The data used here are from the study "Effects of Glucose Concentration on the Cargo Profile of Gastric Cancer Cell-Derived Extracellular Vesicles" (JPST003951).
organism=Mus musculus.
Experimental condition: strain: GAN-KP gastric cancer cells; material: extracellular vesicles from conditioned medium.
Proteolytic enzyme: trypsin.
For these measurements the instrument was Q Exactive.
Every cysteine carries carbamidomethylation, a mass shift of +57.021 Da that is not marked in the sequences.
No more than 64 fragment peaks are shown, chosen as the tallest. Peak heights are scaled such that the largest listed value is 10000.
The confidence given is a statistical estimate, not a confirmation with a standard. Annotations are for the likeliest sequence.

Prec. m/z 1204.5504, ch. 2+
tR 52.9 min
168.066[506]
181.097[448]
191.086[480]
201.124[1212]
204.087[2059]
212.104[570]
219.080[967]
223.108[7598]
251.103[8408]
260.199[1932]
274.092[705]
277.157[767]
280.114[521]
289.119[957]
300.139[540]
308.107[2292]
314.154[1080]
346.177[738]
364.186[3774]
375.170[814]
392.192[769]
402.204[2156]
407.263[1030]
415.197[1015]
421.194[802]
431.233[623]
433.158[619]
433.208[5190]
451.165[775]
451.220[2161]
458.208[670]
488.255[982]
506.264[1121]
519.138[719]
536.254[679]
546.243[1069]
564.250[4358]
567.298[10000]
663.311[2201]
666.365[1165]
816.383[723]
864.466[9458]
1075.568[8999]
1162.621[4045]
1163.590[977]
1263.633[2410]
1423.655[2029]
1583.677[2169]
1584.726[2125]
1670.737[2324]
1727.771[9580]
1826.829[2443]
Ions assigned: y2 +LK (260.199), y3 +F (407.263), y4 +C (567.298), y5 +V (666.365), y7 +PT (864.466), y9 +PN (1075.568), y11 +TS (1263.633), y12 +C (1423.655), y13 +C (1583.677), y14 +S (1670.737), y15 +G (1727.771), y16 +V (1826.829), b2 +SY (251.103), b3 +L (364.186), b4 +S (451.220), b3-H2O (346.177), b4-H2O (433.208), b5-H2O (564.250), b6-H2O (663.311), a2 (223.108), internal SM-CO (191.086), internal LS (201.124), internal PN (212.104), internal SM (219.080), internal YL (277.157), internal CF-CO (280.114), internal CF (308.107), internal SMVG (375.170), internal CFL (421.194), internal LSMV (431.233), internal PTVC (458.208)
Best hit: SYLSMVGSCCTSPNPTVCFLK
Confidence in the match: confident
PTMs: only the fixed ones
Formula: C102H162N26O33S4
Calculated monoisotopic mass: 2407.0680 Da
Precursor mass error: +7.6 ppm
Intensity explained: 80%
Backbone bonds with an ion: 15 of 20
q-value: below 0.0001
Organism: Bos taurus
Neutral mass: 2407.086 Da